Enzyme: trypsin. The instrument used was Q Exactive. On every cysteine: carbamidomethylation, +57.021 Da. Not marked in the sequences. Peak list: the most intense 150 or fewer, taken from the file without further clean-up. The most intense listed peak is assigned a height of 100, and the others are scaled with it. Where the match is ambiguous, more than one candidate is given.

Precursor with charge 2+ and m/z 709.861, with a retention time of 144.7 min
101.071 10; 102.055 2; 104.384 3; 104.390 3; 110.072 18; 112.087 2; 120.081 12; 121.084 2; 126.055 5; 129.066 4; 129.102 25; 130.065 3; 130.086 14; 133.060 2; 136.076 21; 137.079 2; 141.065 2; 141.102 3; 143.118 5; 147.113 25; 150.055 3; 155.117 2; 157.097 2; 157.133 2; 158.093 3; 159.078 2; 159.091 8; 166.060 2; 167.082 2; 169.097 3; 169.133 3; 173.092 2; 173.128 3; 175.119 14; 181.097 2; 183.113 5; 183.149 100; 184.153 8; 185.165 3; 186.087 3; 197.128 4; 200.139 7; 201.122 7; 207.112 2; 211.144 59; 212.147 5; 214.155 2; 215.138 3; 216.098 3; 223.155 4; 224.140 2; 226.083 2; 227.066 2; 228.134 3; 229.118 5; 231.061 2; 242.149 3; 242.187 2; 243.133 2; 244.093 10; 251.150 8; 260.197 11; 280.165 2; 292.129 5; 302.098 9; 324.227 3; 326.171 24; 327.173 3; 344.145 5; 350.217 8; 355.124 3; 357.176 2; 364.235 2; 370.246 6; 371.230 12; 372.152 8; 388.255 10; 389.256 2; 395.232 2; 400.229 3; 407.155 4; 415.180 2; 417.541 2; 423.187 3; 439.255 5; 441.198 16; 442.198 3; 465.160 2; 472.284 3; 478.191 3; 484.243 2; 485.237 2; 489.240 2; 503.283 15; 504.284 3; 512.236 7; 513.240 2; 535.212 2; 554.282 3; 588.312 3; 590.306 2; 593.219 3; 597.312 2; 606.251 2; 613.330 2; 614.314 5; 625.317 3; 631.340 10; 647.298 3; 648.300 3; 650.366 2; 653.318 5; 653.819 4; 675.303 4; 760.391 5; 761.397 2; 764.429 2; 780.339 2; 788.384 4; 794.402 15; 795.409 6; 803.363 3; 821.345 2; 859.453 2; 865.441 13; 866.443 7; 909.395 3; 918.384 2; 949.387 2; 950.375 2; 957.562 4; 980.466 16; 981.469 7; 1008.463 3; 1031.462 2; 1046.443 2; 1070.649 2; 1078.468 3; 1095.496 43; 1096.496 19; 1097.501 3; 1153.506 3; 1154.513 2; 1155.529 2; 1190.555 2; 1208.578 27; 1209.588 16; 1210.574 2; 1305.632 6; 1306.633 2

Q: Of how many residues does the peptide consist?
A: The peptide is 12 residues long.

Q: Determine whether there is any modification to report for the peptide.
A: No, there is none to report.

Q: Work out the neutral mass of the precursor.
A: 1417.707 Da. Working: subtract the proton mass 1.00728 from the m/z, then multiply by 2.

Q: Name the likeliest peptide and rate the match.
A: LPLDDAYQDQLK - secure, 99%

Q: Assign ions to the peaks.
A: 101.071 -> immonium Q, 129.102 -> y(1)-H2O, 130.086 -> y(1)-NH3, 136.076 -> immonium Y, 137.079 -> immonium Y isotope, 147.113 -> y(1), 183.149 -> a(2), 184.153 -> a(2) isotope, 201.122 -> LD-CO internal, 211.144 -> b(2), 212.147 -> b(2) isotope, 214.155 -> QL-CO internal, 216.098 -> QD-CO internal, 229.118 -> LD internal, 231.061 -> DD internal, 242.149 -> QL internal, 242.187 -> y(2)-H2O, 244.093 -> QD internal, 260.197 -> y(2), 292.129 -> YQ internal, 302.098 -> DDA internal, 324.227 -> b(3), 326.171 -> PLD internal, 327.173 -> PLD internal isotope, 344.145 -> LDD internal, 357.176 -> DQL internal, 370.246 -> y(3)-H2O, 371.230 -> y(3)-NH3, 372.152 -> QDQ internal, 388.255 -> y(3), 389.256 -> y(3) isotope, 407.155 -> YQD internal, 415.180 -> LDDA internal, 439.255 -> b(4), 441.198 -> PLDD internal, 442.198 -> PLDD internal isotope, 465.160 -> DDAY internal, 478.191 -> DAYQ internal, 485.237 -> QDQL internal, 503.283 -> y(4), 504.284 -> y(4) isotope, 512.236 -> PLDDA internal, 513.240 -> PLDDA internal isotope, 535.212 -> YQDQ internal, 554.282 -> b(5), 613.330 -> y(5)-H2O, 614.314 -> y(5)-NH3, 625.317 -> b(6), 631.340 -> y(5), 653.318 -> y(11)++, 653.819 -> y(11)++ isotope, 675.303 -> PLDDAY internal, 760.391 -> a(7), 761.397 -> a(7) isotope, 788.384 -> b(7), 794.402 -> y(6), 795.409 -> y(6) isotope, 865.441 -> y(7), 866.443 -> y(7) isotope, 980.466 -> y(8), 981.469 -> y(8) isotope, 1031.462 -> b(9), 1078.468 -> y(9)-NH3, 1095.496 -> y(9), 1096.496 -> y(9) isotope, 1097.501 -> y(9) 2nd isotope, 1208.578 -> y(10), 1209.588 -> y(10) isotope, 1305.632 -> y(11), 1306.633 -> y(11) isotope
Apparently also in the isolation window: VLHLAETPVTLVK (2+), giving 350.217 -> b(3), 764.429 -> b(7), 957.562 -> y(9), 1070.649 -> y(10)